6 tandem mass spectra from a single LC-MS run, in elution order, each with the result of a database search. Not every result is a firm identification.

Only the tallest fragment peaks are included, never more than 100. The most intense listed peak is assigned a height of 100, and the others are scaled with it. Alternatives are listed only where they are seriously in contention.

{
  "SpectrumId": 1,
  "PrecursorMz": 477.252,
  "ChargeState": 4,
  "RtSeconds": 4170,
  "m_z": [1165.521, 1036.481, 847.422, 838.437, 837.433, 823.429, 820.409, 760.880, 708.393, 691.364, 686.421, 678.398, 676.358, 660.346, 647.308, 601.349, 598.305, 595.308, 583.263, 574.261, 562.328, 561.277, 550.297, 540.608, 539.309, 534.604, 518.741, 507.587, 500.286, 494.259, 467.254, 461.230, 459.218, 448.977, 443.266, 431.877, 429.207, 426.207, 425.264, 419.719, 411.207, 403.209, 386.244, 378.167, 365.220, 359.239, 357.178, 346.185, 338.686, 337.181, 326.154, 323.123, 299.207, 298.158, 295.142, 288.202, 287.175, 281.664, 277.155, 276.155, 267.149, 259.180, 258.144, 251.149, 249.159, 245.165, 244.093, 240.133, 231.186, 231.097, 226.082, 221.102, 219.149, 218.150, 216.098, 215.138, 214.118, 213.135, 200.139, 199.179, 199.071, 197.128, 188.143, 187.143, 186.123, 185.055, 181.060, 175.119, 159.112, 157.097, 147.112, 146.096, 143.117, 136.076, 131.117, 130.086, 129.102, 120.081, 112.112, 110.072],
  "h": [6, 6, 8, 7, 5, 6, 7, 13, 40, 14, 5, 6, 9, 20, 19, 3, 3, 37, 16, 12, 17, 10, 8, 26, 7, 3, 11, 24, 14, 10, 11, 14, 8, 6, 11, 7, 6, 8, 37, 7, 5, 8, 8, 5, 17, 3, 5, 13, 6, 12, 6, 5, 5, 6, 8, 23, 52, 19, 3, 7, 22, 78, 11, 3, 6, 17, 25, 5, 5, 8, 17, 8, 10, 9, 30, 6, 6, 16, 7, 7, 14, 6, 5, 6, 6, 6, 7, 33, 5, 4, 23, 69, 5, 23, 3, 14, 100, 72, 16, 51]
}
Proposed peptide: [Delta:H(2)C(2)]-IFVGGIKEDTEEHHLR [0.45] or [Delta:H(2)C(2)]-LFVGGIKEDTEEHHLR [0.45]
The sequence fits with Ile and with Leu.
Annotated peaks for the first candidate:
- 110.072: imm H
- 112.112: a1+
- 120.081: imm F
- 129.102: internal VG-CO
- 157.097: internal VG
- 175.119: y1+
- 213.135: y3++
- 214.118: internal VGG
- 231.097: internal TE
- 240.133: internal KE-H2O
- 251.149: internal HL
- 258.144: internal KE
- 259.180: a2+
- 281.664: y4++
- 287.175: b2+
- 288.202: y2+
- 299.207: internal GIK
- 337.181: y5-H2O++
- 346.185: y5++
- 386.244: b3+
- 425.264: y3+
- 431.877: y10+++
- 443.266: b4+
- 461.230: y7++
- 500.286: b5+
- 507.587: y13+++
- 518.741: y8++
- 540.608: y14+++
- 574.261: y9-H2O++
- 583.263: y9++
- 647.308: y10++
- 691.364: y5+
- 760.880: y13++
- 820.409: y6+
- 1036.481: y8+
- 1165.521: y9+

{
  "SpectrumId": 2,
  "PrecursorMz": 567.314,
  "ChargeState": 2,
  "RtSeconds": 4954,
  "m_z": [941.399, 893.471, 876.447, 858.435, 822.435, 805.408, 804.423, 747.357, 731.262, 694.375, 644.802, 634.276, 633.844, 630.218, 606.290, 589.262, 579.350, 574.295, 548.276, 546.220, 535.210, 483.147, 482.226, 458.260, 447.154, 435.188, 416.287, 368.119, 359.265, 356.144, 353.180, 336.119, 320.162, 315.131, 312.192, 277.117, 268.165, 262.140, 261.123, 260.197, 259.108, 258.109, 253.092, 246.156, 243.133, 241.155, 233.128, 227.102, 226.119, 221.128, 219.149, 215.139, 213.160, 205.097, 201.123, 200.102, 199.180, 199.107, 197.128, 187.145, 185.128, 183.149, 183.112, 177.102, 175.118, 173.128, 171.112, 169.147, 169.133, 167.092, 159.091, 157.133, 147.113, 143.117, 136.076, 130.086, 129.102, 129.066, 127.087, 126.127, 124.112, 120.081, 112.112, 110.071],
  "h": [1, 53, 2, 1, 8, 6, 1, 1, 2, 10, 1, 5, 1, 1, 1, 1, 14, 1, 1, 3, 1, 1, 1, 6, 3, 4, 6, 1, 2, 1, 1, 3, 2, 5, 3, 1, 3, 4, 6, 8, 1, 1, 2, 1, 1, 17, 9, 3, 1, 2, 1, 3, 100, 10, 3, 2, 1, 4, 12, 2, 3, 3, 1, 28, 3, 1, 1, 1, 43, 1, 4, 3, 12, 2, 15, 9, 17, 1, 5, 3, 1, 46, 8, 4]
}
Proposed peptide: [Delta:H(2)C(2)]-TIAQDYGVLK [0.85] or something else [0.15]
Calculated mass: 1132.6128 Da; Share of listed intensity explained: 53%; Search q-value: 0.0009; Species: Homo sapiens
Annotated peaks:
- 129.102: y1-H2O+
- 130.086: y1-NH3+
- 136.076: imm Y
- 147.113: y1+
- 157.133: internal IA-CO
- 185.128: internal IA
- 200.102: internal AQ
- 213.160: a2+
- 241.155: b2+
- 260.197: y2+
- 312.192: b3+
- 315.131: internal AQD
- 320.162: internal YGV
- 336.119: internal DYG
- 359.265: y3+
- 416.287: y4+
- 435.188: internal DYGV
- 579.350: y5+
- 694.375: y6+
- 804.423: y7-H2O+
- 805.408: y7-NH3+
- 822.435: y7+
- 876.447: y8-NH3+
- 893.471: y8+

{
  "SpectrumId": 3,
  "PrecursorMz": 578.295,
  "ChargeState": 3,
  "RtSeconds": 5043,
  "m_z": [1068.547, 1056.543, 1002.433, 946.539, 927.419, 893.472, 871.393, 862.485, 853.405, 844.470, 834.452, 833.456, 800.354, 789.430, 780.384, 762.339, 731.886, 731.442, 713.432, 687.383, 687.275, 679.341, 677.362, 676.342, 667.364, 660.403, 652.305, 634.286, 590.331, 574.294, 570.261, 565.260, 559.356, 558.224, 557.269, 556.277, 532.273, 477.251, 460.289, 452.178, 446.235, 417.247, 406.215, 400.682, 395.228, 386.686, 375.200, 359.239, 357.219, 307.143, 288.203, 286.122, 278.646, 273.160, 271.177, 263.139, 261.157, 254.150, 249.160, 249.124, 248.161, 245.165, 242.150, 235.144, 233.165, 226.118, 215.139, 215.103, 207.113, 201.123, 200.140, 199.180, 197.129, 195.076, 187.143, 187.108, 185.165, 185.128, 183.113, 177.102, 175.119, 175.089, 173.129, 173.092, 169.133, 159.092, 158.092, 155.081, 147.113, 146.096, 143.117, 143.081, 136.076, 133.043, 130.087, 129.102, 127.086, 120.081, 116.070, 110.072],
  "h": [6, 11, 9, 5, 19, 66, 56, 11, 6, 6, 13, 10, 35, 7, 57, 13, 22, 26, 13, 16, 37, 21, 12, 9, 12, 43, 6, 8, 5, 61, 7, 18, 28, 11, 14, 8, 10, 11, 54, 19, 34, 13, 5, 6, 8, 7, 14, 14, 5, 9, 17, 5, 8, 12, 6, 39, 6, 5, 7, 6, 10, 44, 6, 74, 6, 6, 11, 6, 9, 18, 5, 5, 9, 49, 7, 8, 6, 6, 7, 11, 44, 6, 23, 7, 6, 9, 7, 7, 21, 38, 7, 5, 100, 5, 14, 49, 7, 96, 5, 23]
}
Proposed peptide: FSH[Carbamidomethyl]EEIAMATVTALR [0.40] or [Carbamidomethyl]-FSHEEIAMATVTALR [0.25] or something else [0.35]
The site of the modification is ambiguous.
Annotated peaks for the first candidate:
- 110.072: imm H
- 120.081: imm F
- 158.092: y1-NH3+
- 175.119: y1+
- 207.113: a2+
- 271.177: y2-NH3+
- 288.203: y2+
- 357.219: y7-H2O++
- 359.239: y3+
- 400.682: b6++
- 460.289: y4+
- 558.224: b4+
- 559.356: y5+
- 660.403: y6+
- 687.275: b5+
- 713.432: y7-H2O+
- 731.442: y7+
- 800.354: b6+
- 844.470: y8-H2O+
- 862.485: y8+
- 871.393: b7+
- 1002.433: b8+

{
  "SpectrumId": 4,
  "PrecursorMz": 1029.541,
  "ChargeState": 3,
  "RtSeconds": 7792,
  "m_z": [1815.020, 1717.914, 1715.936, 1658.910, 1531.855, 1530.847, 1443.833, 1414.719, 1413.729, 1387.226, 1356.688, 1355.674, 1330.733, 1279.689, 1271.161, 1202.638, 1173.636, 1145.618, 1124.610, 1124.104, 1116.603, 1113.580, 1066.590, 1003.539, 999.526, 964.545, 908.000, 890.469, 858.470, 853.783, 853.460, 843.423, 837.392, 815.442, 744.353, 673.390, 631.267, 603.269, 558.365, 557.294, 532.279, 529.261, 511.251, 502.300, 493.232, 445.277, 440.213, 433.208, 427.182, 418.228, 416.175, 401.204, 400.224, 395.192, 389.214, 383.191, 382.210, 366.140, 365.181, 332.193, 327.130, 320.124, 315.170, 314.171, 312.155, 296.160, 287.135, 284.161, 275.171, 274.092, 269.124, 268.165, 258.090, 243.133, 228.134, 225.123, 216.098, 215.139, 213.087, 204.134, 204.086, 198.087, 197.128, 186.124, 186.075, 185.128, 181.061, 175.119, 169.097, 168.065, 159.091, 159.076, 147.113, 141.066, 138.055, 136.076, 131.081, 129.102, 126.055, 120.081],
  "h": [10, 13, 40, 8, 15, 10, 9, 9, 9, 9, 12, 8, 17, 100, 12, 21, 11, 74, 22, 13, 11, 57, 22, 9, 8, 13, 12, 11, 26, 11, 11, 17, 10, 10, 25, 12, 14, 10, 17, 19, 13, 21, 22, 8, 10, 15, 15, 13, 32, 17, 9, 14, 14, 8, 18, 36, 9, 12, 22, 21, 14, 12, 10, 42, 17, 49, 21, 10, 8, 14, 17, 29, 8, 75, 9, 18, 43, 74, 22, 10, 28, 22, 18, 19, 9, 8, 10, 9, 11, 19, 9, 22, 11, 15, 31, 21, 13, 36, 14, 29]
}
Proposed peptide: ELASQPDVDGFLVGGASLK[Carbamidomethyl]PEFVDIINAK [0.70] or ELASQPDVDGFLVGGASLKPE[Carbamidomethyl]FVDIINAK [0.05] or something else [0.25]
The site of the modification is ambiguous.
Annotated peaks for the first candidate:
- 120.081: imm F
- 129.102: y1-H2O+
- 131.081: internal AS-CO
- 141.066: internal AS-H2O
- 147.113: y1+
- 159.076: internal AS
- 185.128: internal LA
- 198.087: internal SQ-H2O
- 213.087: internal PD
- 215.139: a2+
- 216.098: internal SQ
- 225.123: b2-H2O+
- 228.134: internal IN
- 243.133: b2+
- 269.124: internal ASQ-H2O
- 287.135: internal ASQ
- 296.160: b3-H2O+
- 312.155: internal PDV
- 314.171: b3+
- 315.170: y3-NH3+
- 320.124: internal DGF
- 332.193: y3+
- 383.191: b4-H2O+
- 401.204: b4+
- 427.182: internal PDVD
- 433.208: internal DGFL
- 440.213: internal QPDV
- 445.277: y4+
- 511.251: b5-H2O+
- 529.261: b5+
- 558.365: y5+
- 673.390: y6+
- 858.470: y16++
- 908.000: y17++
- 964.545: y18++
- 1066.590: y20++
- 1124.104: y21++
- 1124.610: y21++ 13C
- 1145.618: y10+
- 1173.636: y22++
- 1271.161: y24-NH3++
- 1279.689: y24++
- 1330.733: y11+
- 1387.226: y26++
- 1413.729: y27-H2O++
- 1443.833: y12+
- 1530.847: y13+
- 1531.855: y13+ 13C
- 1658.910: y15+
- 1715.936: y16+

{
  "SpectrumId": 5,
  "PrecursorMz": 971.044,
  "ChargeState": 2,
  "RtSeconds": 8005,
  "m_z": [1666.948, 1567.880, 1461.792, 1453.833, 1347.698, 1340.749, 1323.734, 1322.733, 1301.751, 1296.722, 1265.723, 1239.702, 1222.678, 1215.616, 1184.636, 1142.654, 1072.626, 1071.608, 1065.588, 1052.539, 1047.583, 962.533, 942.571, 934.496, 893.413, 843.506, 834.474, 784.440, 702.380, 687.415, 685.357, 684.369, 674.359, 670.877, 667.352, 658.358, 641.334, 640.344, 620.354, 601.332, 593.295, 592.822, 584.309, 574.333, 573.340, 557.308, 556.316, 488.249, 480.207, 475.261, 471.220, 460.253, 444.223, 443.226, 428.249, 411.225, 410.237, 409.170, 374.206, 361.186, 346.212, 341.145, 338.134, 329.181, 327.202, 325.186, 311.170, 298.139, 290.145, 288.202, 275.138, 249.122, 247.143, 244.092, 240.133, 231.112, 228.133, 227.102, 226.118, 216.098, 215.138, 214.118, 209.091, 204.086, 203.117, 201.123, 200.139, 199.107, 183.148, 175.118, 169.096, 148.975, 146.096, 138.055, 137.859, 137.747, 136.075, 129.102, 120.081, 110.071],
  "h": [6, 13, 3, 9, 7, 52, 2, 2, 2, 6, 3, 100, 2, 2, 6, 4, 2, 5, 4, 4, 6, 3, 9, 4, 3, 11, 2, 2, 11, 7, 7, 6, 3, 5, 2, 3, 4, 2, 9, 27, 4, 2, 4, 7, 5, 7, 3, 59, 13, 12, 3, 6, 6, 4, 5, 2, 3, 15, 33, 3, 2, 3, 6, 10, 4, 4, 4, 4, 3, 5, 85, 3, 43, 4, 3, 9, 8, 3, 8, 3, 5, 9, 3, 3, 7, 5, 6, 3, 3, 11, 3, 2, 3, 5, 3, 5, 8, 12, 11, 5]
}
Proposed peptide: [Delta:H(2)C(2)]-TFVNITPAEVGVLVGKDR [0.80] or something else [0.20]
Annotated peaks:
- 120.081: imm F
- 169.096: internal PA
- 175.118: y1+
- 199.107: internal TP
- 200.139: internal NI-CO
- 214.118: internal VN
- 215.138: internal IT
- 228.133: internal NI
- 247.143: a2+
- 275.138: b2+
- 290.145: y2+
- 298.139: internal PAE
- 311.170: internal NIT-H2O
- 327.202: internal VNI
- 329.181: internal NIT
- 346.212: a3+
- 361.186: internal FVN
- 374.206: b3+
- 428.249: internal VNIT
- 460.253: a4+
- 471.220: b4-NH3+
- 475.261: y4+
- 488.249: b4+
- 556.316: y5-H2O+
- 557.308: y5-NH3+
- 573.340: a5+
- 574.333: y5+
- 584.309: b5-NH3+
- 601.332: b5+
- 620.354: y12++
- 670.877: y13++
- 684.369: b6-H2O+
- 685.357: b6-NH3+
- 687.415: y6+
- 702.380: b6+
- 784.440: y15++
- 843.506: y8+
- 942.571: y9+
- 962.533: precursor-NH3++
- 1071.608: y10+
- 1142.654: y11+
- 1222.678: y12-NH3+
- 1239.702: y12+
- 1322.733: y13-H2O+
- 1323.734: y13-NH3+
- 1340.749: y13+
- 1453.833: y14+
- 1567.880: y15+
- 1666.948: y16+

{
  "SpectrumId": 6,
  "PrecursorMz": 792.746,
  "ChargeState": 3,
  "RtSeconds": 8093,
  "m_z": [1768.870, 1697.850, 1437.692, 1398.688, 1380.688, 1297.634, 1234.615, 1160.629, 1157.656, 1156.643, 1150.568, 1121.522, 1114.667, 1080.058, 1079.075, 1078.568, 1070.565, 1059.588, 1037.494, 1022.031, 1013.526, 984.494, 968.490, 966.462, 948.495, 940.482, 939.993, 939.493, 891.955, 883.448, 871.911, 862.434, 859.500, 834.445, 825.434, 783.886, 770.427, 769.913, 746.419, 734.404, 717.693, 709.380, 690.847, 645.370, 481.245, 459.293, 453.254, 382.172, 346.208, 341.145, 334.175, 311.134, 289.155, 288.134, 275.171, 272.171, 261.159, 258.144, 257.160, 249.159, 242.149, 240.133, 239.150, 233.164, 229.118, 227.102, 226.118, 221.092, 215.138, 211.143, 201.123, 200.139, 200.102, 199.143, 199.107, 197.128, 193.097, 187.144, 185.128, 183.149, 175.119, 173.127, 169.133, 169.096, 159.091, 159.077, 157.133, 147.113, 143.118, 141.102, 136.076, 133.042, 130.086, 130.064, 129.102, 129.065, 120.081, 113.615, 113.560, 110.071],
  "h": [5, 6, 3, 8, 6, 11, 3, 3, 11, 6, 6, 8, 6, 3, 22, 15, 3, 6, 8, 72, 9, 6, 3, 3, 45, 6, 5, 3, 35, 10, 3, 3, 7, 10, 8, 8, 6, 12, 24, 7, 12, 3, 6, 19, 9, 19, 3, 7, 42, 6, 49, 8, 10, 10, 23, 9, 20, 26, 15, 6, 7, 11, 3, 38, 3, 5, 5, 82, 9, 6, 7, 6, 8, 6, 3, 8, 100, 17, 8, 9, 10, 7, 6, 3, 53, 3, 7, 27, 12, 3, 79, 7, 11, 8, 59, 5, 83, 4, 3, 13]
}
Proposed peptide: GYIFIDEAH[Carbamidomethyl]ITEALTWLAQK [0.70] or something else [0.30]
Annotated peaks:
- 110.071: imm H
- 120.081: imm F
- 129.102: y1-H2O+
- 130.086: y1-NH3+
- 136.076: imm Y
- 147.113: y1+
- 157.133: internal AL-CO
- 159.091: imm W
- 185.128: internal AL
- 187.144: internal IT-CO
- 193.097: a2+
- 197.128: internal IT-H2O
- 200.102: internal AQ
- 201.123: internal ID-CO
- 215.138: internal IT
- 221.092: b2+
- 229.118: internal ID
- 233.164: internal IF-CO
- 257.160: y2-H2O+
- 258.144: y2-NH3+
- 261.159: internal IF
- 275.171: y2+
- 288.134: internal TW
- 334.175: b3+
- 346.208: y3+
- 459.293: y4+
- 481.245: b4+
- 645.370: y5+
- 734.404: y12++
- 746.419: y6+
- 769.913: y13++
- 825.434: y14-H2O++
- 834.445: y14++
- 859.500: y7+
- 883.448: y15-NH3++
- 891.955: y15++
- 939.493: y16-H2O++
- 939.993: y16-NH3++
- 948.495: y16++
- 1013.526: y17-NH3++
- 1022.031: y17++
- 1059.588: y9+
- 1078.568: y18++
- 1079.075: y18++ 13C
- 1160.629: y10+

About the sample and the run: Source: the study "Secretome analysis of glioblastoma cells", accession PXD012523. The analysed material came from Homo sapiens. The sample: strain: LN308 glioblastoma cell line; material: conditioned medium (secretome); medium: serum-free DMEM; extract: ethanol-precipitated proteins, tryptic digest. Digestion protease: trypsin. How were the spectra acquired? On Q Exactive, using HCD.